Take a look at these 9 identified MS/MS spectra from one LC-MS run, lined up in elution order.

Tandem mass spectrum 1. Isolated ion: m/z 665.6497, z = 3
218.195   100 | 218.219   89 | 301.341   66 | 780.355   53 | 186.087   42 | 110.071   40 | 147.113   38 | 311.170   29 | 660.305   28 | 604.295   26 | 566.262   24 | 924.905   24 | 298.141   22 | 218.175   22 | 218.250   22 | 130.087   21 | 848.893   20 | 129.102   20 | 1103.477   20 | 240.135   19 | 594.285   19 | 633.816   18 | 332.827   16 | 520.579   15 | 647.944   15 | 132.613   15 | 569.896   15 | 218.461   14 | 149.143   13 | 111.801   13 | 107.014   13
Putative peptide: GQLHHNTGEETRLEMDK, probability 90%
Mods: none
Precursor error: -0.2 ppm
Assignments: {"110.071": "immonium H", "129.102": "y(1)-H2O", "130.087": "y(1)-NH3", "147.113": "y(1)", "186.087": "b(2)", "566.262": "y(14)+++", "604.295": "y(10)++", "780.355": "y(13)++", "848.893": "y(14)++", "924.905": "b(16)++", "1103.477": "b(10)"}

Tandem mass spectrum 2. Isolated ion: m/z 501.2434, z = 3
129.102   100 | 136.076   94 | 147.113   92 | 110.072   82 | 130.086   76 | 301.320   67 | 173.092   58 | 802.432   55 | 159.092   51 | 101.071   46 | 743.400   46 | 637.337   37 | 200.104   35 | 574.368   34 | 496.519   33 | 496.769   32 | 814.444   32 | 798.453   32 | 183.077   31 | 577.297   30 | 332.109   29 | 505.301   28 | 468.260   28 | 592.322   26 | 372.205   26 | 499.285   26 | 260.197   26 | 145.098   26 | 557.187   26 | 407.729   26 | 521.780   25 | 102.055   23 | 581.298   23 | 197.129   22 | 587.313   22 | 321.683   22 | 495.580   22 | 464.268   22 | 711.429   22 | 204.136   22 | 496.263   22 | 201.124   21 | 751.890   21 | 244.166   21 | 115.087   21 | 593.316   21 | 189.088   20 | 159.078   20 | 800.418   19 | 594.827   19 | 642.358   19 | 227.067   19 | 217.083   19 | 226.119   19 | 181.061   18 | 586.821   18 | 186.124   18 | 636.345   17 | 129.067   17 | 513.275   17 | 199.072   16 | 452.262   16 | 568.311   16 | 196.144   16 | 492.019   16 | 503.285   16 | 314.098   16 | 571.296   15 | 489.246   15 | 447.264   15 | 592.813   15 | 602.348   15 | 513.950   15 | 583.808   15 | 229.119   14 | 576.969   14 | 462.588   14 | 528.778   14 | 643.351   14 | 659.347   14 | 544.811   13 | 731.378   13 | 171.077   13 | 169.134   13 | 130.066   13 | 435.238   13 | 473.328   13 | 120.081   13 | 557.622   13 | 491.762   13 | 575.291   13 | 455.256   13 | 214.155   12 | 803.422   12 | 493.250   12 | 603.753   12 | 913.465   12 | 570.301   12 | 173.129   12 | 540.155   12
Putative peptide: QDSEDLATHSSALK, probability 99%
Mods: none
Precursor error: +1.8 ppm
From protein: E3 ubiquitin-protein ligase BRE1A (Rnf20, Q5DTM8)
Organism: Mus musculus
Assignments: {"101.071": "a(1)", "102.055": "immonium E", "110.072": "immonium H", "129.102": "y(1)-H2O", "130.086": "y(1)-NH3", "147.113": "y(1)", "201.124": "y(4)-NH3++", "227.067": "b(2)-NH3", "260.197": "y(2)", "314.098": "b(3)-NH3", "321.683": "y(6)++", "332.109": "int DSE", "372.205": "y(7)++", "407.729": "y(8)++", "455.256": "y(9)-H2O++", "464.268": "y(9)++", "505.301": "y(5)", "513.275": "y(10)-NH3++", "521.780": "y(10)++", "557.187": "b(5)-H2O", "577.297": "y(11)-H2O++", "642.358": "y(6)", "743.400": "y(7)", "814.444": "y(8)"}

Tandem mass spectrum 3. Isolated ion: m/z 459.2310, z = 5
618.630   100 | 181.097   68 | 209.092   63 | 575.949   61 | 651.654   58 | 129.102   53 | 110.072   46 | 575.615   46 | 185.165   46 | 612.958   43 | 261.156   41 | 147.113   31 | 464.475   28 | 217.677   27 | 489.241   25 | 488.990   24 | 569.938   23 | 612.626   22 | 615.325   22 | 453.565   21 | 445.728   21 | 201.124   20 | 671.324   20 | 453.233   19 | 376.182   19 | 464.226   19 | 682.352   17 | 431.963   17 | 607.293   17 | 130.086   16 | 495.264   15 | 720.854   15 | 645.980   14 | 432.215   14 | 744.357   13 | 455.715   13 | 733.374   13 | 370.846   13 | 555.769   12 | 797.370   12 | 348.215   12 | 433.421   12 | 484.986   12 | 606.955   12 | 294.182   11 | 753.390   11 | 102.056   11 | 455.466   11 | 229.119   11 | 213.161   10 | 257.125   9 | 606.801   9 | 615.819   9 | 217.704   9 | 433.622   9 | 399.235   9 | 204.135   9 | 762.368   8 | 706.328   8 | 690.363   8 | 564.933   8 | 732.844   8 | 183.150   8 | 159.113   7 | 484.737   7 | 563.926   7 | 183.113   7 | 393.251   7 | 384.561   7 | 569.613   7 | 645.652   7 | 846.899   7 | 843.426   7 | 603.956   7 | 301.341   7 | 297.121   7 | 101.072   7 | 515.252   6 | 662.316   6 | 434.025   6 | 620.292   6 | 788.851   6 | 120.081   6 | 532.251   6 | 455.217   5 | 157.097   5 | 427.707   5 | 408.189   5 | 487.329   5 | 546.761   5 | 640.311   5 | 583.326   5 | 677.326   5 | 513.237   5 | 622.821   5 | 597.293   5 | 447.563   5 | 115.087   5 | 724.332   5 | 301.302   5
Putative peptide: EPIVEVRTEEERTPNHDGGK, probability 99%
Mods: none
Precursor error: +1.9 ppm
From protein: Neural cell adhesion molecule 1 (Ncam1, P13595)
Organism: Mus musculus
Assignments: {"102.056": "a(1)", "110.072": "immonium H", "129.102": "y(1)-H2O", "130.086": "y(1)-NH3", "147.113": "y(1)", "204.135": "y(2)", "209.092": "b(2)-H2O", "257.125": "y(5)++", "261.156": "y(3)", "370.846": "y(10)+++", "376.182": "y(4)", "433.421": "y(19)^5", "433.622": "y(19)^5 iso1", "513.237": "y(5)", "546.761": "y(10)-H2O++", "555.769": "y(10)++", "575.615": "y(15)+++", "575.949": "y(15)+++ iso1", "618.630": "y(16)+++", "620.292": "y(11)++", "651.654": "y(17)+++", "706.328": "y(7)-H2O", "724.332": "y(7)"}

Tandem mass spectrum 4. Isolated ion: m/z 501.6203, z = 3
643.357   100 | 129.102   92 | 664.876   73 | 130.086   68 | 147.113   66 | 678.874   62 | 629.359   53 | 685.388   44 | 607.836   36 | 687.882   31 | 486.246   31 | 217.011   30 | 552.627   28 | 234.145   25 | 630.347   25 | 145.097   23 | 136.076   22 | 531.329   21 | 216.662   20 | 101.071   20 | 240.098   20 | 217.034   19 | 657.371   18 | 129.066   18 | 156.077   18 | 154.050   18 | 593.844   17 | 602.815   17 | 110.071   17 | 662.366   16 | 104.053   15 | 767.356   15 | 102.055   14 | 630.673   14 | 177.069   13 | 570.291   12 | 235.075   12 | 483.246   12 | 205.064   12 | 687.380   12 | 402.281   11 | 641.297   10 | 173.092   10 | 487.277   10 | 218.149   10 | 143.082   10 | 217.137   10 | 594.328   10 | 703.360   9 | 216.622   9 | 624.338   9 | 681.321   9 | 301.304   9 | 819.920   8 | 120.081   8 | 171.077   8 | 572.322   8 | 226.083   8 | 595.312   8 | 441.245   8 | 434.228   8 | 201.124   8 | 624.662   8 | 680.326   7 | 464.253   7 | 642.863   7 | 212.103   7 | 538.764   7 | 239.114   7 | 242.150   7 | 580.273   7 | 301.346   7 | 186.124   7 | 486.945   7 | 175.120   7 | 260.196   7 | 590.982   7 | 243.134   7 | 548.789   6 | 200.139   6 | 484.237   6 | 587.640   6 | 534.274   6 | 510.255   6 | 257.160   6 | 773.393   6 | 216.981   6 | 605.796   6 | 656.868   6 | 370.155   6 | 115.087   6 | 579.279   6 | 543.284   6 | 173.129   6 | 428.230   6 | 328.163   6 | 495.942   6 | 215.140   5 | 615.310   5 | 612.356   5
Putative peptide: TASVLRREVMAAAK, probability 90%
Mods: none
Precursor error: -0.5 ppm
From protein: Oxidoreductase NAD-binding domain-containing protein 1 (Oxnad1, Q8VE38)
Organism: Mus musculus
Assignments: {"102.055": "immonium E", "104.053": "immonium M", "129.102": "y(1)-H2O", "130.086": "y(1)-NH3", "145.097": "y(3)++", "147.113": "y(1)", "173.092": "b(2)", "200.139": "y(2)-H2O", "201.124": "y(2)-NH3", "218.149": "y(2)", "495.942": "precursor-NH3+++", "572.322": "b(10)++", "607.836": "b(11)++", "643.357": "b(12)++", "657.371": "y(12)-NH3++", "678.874": "b(13)++"}

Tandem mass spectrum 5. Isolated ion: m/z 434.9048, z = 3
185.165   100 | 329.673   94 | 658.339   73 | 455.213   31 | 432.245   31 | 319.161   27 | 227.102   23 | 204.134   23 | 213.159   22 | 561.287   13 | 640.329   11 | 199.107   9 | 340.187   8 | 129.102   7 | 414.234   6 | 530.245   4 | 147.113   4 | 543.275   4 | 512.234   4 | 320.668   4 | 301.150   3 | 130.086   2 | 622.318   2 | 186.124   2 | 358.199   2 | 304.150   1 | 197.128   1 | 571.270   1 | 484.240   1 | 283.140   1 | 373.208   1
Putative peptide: LVAM[+15.9949]TIVGEPEK, probability 90%
Mods: oxidation on M4
Precursor error: +1.9 ppm
From protein: Cytoplasmic dynein 2 intermediate chain 1 (Dync2i1, Q8C761)
Organism: Mus musculus
Assignments: {"129.102": "y(1)-H2O", "130.086": "y(1)-NH3", "147.113": "y(1)", "185.165": "a(2)", "199.107": "int EP-CO", "213.159": "b(2)", "227.102": "int EP", "320.668": "y(6)-H2O++", "329.673": "y(6)++", "373.208": "y(3)", "484.240": "y(4)-H2O", "640.329": "y(6)-H2O", "658.339": "y(6)"}

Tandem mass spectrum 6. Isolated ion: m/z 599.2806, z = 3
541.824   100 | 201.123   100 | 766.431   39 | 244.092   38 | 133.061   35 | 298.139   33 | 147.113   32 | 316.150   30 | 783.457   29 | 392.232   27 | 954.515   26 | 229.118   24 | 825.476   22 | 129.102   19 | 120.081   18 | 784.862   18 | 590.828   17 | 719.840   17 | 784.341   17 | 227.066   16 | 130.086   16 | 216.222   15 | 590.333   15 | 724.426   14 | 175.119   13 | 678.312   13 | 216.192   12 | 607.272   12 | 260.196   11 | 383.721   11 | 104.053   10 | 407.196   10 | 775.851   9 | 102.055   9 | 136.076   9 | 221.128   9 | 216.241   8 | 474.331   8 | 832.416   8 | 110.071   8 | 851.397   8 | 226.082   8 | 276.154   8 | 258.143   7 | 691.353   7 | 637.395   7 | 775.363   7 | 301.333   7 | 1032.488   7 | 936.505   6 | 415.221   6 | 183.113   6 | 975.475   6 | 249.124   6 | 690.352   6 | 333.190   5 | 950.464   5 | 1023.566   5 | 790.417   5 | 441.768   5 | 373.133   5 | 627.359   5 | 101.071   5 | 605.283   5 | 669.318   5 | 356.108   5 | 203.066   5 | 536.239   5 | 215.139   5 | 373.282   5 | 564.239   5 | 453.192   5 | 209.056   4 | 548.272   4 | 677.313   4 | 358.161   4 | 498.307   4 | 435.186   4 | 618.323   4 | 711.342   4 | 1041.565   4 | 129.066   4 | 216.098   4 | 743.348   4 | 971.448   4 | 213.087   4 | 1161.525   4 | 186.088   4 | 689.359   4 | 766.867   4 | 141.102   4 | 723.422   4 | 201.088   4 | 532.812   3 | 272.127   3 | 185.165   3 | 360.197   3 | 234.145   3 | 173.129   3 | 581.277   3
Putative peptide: DLETQRNNFAAEMEK, probability 99%
Mods: none
Precursor error: -0.4 ppm
From protein: Serine/threonine-protein kinase TAO1 (Taok1, Q5F2E8)
Organism: Mus musculus
Assignments: {"101.071": "immonium Q", "102.055": "immonium E", "104.053": "immonium M", "120.081": "immonium F", "129.102": "y(1)-H2O", "130.086": "y(1)-NH3", "147.113": "y(1)", "201.123": "a(2)", "229.118": "b(2)", "258.143": "y(2)-H2O", "276.154": "y(2)", "358.161": "b(3)", "407.196": "y(3)", "536.239": "y(4)", "605.283": "y(10)++", "607.272": "y(5)", "669.318": "y(11)++", "678.312": "y(6)", "719.840": "y(12)++", "775.363": "y(13)-H2O++", "775.851": "y(13)-NH3++", "971.448": "b(8)"}
Apparently also in the isolation window: DQETSYTIIK [z=2] - b(2) 244.092, y(2) 260.196, b(3) 373.133, y(3) 373.282, y(4) 474.331, y(5) 637.395, y(6) 724.426, y(7) 825.476, y(8) 954.515

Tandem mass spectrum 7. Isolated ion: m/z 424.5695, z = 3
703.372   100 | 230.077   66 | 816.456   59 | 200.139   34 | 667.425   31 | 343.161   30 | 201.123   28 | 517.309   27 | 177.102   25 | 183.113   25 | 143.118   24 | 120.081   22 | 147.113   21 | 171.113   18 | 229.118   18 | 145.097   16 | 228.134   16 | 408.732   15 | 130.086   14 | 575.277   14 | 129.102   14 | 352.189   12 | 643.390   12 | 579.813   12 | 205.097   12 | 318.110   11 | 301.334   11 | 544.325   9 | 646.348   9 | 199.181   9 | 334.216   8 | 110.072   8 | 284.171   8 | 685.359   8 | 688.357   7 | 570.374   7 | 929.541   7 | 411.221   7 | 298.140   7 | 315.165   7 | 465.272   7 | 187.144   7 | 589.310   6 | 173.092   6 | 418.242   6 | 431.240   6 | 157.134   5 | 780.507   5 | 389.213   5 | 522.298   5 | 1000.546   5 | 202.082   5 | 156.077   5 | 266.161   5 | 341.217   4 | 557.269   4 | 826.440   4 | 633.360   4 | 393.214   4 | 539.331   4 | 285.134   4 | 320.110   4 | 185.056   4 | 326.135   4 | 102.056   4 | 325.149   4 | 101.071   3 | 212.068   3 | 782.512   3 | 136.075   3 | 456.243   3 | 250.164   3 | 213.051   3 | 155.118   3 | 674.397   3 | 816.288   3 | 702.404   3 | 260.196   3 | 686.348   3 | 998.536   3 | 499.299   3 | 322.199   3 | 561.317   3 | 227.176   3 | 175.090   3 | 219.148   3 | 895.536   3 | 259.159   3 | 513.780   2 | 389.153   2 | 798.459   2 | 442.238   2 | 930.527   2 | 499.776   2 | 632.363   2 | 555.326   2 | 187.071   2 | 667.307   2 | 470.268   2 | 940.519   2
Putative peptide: LDNLLGEVRDK, probability 99%
Mods: none
Precursor error: -1.1 ppm
From protein: Microtubule-actin cross-linking factor 1, isoforms 6/7 (Macf1, Q69ZZ9)
Organism: Mus musculus
Assignments: {"102.056": "immonium E", "129.102": "y(1)-H2O", "130.086": "y(1)-NH3", "147.113": "y(1)", "187.071": "int GE", "199.181": "int LL-CO", "200.139": "int NL-CO", "201.123": "a(2)", "202.082": "int DN-CO", "227.176": "int LL", "228.134": "int NL", "229.118": "b(2)", "230.077": "int DN", "259.159": "y(4)++", "315.165": "a(3)", "325.149": "b(3)-H2O", "326.135": "b(3)-NH3", "341.217": "int NLL", "343.161": "b(3)", "352.189": "y(6)++", "408.732": "y(7)++", "418.242": "y(3)", "442.238": "int GEVR", "456.243": "b(4)", "465.272": "y(8)++", "499.299": "y(4)-H2O", "513.780": "y(9)-NH3++", "517.309": "y(4)", "522.298": "y(9)++", "579.813": "y(10)++", "646.348": "y(5)", "685.359": "y(6)-H2O", "686.348": "y(6)-NH3", "703.372": "y(6)", "816.456": "y(7)", "929.541": "y(8)"}
Apparently also in the isolation window: VAVCDIPPRGLK [z=3] - b(2) 171.113, y(2) 260.196, y(5) 570.374, y(6) 667.425, y(7) 780.507, y(8) 895.536

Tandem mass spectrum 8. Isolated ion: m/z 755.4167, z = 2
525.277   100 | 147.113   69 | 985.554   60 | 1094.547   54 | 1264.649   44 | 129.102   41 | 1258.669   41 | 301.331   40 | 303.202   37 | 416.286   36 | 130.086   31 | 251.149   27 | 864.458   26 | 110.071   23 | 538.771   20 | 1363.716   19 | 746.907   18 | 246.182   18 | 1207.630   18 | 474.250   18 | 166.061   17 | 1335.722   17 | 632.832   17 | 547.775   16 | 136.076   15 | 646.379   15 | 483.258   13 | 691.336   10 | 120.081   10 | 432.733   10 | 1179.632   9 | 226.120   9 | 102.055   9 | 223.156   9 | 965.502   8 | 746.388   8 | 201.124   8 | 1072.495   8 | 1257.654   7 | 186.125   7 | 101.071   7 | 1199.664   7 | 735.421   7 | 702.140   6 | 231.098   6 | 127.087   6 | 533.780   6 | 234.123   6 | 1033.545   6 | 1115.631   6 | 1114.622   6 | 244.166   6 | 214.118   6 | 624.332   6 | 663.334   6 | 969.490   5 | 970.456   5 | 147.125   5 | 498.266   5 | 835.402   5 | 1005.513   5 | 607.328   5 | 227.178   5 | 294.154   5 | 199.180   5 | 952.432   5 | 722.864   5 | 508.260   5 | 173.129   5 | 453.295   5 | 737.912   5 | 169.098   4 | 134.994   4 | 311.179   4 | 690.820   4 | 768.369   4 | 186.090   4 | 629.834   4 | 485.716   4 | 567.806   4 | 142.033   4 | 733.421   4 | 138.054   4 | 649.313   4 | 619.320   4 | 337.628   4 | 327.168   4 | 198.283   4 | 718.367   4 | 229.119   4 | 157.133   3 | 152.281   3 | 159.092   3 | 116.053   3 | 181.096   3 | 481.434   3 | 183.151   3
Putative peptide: GPRVDPLETELGVK, probability 99%
Mods: none
Precursor error: -0.7 ppm
From protein: Ubiquitin-protein ligase E3A (Ube3a, O08759)
Organism: Mus musculus
Assignments: {"102.055": "immonium E", "127.087": "a(2)", "129.102": "y(1)-H2O", "130.086": "y(1)-NH3", "147.113": "y(1)", "231.098": "int ET", "246.182": "y(2)", "294.154": "b(3)-NH3", "303.202": "y(3)", "311.179": "b(3)", "416.286": "y(4)", "432.733": "b(8)++", "474.250": "b(9)-H2O++", "483.258": "b(9)++", "508.260": "b(5)-NH3", "525.277": "b(5)", "538.771": "b(10)-H2O++", "547.775": "b(10)++", "632.832": "b(12)++", "646.379": "y(6)", "735.421": "b(7)", "746.907": "precursor-NH3++", "864.458": "b(8)", "965.502": "b(9)", "985.554": "y(9)", "1094.547": "b(10)", "1179.632": "a(11)", "1199.664": "y(11)", "1207.630": "b(11)", "1264.649": "b(12)", "1335.722": "a(13)", "1363.716": "b(13)"}

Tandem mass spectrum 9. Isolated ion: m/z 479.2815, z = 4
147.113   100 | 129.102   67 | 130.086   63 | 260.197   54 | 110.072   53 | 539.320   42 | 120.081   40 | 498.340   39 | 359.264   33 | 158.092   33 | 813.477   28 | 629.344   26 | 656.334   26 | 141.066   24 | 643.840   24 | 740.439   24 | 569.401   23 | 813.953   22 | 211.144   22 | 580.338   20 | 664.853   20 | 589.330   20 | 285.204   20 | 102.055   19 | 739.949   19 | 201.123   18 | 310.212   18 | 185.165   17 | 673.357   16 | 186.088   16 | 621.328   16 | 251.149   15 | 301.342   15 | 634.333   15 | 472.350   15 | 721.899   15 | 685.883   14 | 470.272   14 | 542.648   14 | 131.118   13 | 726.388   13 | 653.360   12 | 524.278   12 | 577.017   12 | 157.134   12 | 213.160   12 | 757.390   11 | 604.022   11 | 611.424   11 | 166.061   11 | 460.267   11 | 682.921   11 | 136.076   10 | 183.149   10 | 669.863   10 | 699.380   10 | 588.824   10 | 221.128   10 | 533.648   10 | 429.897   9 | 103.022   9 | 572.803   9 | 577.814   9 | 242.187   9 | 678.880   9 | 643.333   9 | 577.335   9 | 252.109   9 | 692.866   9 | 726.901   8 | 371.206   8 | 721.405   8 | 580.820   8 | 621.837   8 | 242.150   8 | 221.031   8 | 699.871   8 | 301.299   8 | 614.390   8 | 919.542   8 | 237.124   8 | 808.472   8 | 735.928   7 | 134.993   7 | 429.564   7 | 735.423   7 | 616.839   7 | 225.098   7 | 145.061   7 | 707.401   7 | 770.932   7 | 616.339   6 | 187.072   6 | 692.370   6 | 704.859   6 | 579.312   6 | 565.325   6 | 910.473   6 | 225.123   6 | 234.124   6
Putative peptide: NAIHNHIRLFEPLVIK, probability 99%
Mods: none
Precursor error: -1.6 ppm
From protein: Huntingtin (Htt, P42859)
Organism: Mus musculus
Assignments: {"102.055": "immonium E", "110.072": "immonium H", "120.081": "immonium F", "129.102": "y(1)-H2O", "130.086": "y(1)-NH3", "147.113": "y(1)", "158.092": "a(2)", "186.088": "b(2)", "242.187": "y(2)-H2O", "260.197": "y(2)", "285.204": "y(5)++", "310.212": "int PLV", "359.264": "y(3)", "472.350": "y(4)", "539.320": "y(13)+++", "569.401": "y(5)", "577.017": "y(14)+++", "614.390": "y(10)++", "664.853": "b(11)-NH3++", "673.357": "b(11)++", "682.921": "y(11)++", "721.899": "b(12)++", "739.949": "y(12)++", "808.472": "y(13)++"}

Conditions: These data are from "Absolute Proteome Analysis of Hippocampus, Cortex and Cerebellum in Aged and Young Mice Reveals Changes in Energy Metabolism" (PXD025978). The specimen is from Mus musculus. Label-free total protein approach proteomics comparing young (1 month) and aged (22 month) mouse brains. Hippocampus, frontal cortex and cerebellum from five animals per age group were analysed to assess age-related changes in energy metabolism and neurotransmission proteins. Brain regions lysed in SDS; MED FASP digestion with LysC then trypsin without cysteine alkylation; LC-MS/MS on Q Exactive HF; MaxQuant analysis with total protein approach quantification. Sample details: strain: C57BL/10J; extract: SDS lysate, MED FASP LysC and trypsin digest. Proteolysis was carried out with trypsin. Fragmentation: HCD; instrument: Q Exactive HF.